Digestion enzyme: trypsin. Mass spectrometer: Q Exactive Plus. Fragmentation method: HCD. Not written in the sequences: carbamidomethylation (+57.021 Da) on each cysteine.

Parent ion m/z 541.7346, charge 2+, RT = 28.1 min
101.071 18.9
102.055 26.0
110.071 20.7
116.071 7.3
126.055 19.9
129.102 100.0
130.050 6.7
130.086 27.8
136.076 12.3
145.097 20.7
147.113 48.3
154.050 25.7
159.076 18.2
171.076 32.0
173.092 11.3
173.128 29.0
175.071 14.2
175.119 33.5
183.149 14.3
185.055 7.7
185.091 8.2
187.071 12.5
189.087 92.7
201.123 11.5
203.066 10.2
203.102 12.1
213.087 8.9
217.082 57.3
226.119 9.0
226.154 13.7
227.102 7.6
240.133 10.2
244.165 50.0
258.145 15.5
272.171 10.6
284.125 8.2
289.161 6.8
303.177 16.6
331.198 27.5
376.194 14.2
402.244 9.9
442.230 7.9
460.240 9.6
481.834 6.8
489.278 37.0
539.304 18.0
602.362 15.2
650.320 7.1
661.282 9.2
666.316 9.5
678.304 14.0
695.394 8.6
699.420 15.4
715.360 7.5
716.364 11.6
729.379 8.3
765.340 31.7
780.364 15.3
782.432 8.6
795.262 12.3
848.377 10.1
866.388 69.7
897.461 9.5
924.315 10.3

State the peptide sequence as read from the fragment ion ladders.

In neutral form, the 2+ precursor at m/z 541.7346 has a mass of 1081.455 Da.

The y series is read from the C-terminus and starts from water plus a proton (19.018):
y1 147.113: +128.095 = K
y2 244.165: +97.052 = P
y3 331.198: +87.033 = S
y4 460.240: +129.042 = E
y ion 678.304: +218.064 = maybe A + M(+15.99), or M + S; order not shown
y ion 765.340: +87.036 = S
y ion 866.388: +101.048 = T
Gap from the last y ion to MH+: 216.07 = maybe D + T, or E + S; order not shown

That gives [216.07 Da]TS[218.064 Da]ESPK; these steps do not settle the rest.

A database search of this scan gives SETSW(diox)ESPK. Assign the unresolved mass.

- SE: calculated 216.075, observed 216.07
- W(diox): calculated 218.069, observed 218.064
The whole peptide comes to 1081.456 Da, against 1081.455 measured.

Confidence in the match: highly likely
Fragment assignments: 102.055 -> immonium E; 129.102 -> y1-18; 130.086 -> y1-17; 147.113 -> y1; 189.087 -> a2; 217.082 -> b2; 226.154 -> y2-18; 244.165 -> y2; 331.198 -> y3; 442.230 -> y4-18; 460.240 -> y4; 661.282 -> y5-17; 678.304 -> y5; 765.340 -> y6; 848.377 -> y7-18; 866.388 -> y7